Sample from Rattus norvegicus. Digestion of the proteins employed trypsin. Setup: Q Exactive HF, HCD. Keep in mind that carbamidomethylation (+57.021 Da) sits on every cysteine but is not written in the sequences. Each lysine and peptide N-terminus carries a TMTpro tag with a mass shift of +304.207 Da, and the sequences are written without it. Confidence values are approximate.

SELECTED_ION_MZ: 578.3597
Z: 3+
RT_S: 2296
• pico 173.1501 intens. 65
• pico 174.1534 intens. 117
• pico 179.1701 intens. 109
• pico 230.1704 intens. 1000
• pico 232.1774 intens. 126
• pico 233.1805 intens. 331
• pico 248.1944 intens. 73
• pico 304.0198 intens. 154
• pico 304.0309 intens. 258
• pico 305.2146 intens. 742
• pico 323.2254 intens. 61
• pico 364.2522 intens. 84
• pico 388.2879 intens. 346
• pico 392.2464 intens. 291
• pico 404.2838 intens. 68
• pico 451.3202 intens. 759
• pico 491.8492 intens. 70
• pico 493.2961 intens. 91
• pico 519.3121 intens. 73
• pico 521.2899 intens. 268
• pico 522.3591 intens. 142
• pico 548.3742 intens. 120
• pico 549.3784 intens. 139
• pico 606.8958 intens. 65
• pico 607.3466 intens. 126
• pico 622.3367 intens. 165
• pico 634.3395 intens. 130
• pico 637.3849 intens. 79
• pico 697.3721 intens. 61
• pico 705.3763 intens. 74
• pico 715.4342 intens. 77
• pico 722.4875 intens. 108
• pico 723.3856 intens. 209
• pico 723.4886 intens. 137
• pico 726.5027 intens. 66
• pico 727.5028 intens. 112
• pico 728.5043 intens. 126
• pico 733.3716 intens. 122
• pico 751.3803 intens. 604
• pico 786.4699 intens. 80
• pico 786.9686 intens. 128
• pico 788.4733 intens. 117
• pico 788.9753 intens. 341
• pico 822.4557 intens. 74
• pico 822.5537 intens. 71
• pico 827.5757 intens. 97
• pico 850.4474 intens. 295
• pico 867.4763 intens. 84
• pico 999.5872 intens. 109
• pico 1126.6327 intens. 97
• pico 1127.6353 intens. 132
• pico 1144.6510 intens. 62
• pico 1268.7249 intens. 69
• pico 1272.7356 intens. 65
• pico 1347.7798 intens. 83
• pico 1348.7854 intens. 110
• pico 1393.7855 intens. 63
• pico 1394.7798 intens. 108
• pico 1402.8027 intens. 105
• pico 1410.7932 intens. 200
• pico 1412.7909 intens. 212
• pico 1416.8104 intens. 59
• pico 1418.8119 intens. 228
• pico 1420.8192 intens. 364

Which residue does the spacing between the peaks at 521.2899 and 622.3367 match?
Gap 101.0468: threonine (T), residue mass 101.0477.

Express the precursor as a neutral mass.
First m/z − 1.00728, then × 3: 1732.057 Da.

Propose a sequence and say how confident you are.
SETEVKK - 99%

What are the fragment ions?
305.2146 = intact tag, 364.2522 = a1, 392.2464 = b1, 451.3202 = y1, 491.8492 = y3++, 493.2961 = a2, 521.2899 = b2, 606.8958 = y5++, 622.3367 = b3, 723.3856 = a4, 733.3716 = b4-H2O, 751.3803 = b4, 822.4557 = a5, 850.4474 = b5

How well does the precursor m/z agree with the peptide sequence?
The calculated m/z is 578.3590, so the error is +1.2 ppm.